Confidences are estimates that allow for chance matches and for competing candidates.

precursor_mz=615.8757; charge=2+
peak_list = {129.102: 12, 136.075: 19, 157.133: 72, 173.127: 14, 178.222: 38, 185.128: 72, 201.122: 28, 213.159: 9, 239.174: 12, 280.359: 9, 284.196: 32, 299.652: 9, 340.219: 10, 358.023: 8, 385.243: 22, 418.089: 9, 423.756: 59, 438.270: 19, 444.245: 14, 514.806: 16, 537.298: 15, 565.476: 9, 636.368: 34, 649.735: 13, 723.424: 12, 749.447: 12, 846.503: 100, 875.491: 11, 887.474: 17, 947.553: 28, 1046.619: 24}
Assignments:
537.298 y5
636.368 y6 +V
749.447 y7 +I
846.503 y8 +P
423.756 y8 2+
947.553 y9 +T
1046.619 y10 +V
185.128 b2 +AI
284.196 b3 +V
385.243 b4 +T
129.102 y1-H2O
514.806 y10-H2O 2+
157.133 a2
173.127 int. VT-CO
201.122 int. VT
213.159 int. IV
438.270 int. PIVGA
136.075 imm Y
Candidate peptides:
* AIVTPIVGAVYK	99%
PTMs: none | Formula: C59H99N13O15 | Theoretical neutral mass: 1229.7384 Da | Precursor mass error: -1.2 ppm | Intensity explained: 77% | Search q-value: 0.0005 | Protein match: NADP-dependent 3-hydroxy acid dehydrogenase YdfG (MSMEI_4605, I7GCS8) | Organism: Mycolicibacterium smegmatis | Neutral mass: 1229.737 Da | Residues the ladder does not order: A1-I2, G8-K12

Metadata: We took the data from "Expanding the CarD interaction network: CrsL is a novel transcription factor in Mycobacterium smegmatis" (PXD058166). The sample was prepared from Mycolicibacterium smegmatis. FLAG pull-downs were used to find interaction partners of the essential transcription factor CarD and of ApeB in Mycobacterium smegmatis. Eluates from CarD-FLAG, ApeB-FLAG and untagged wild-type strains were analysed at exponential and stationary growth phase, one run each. Conditions of this sample: material: cells; genotype: CarD-FLAG; treatment: anhydrotetracycline induction; dose: 1 ng/mL anhydrotetracycline; time: stationary phase (24 h); medium: Middlebrook 7H9 with 0.2% glycerol and 0.05% Tween 80; extract: anti-FLAG immunoprecipitation eluate. Digestion enzyme: trypsin. Mass spectrometer Orbitrap Fusion Lumos, fragmentation HCD.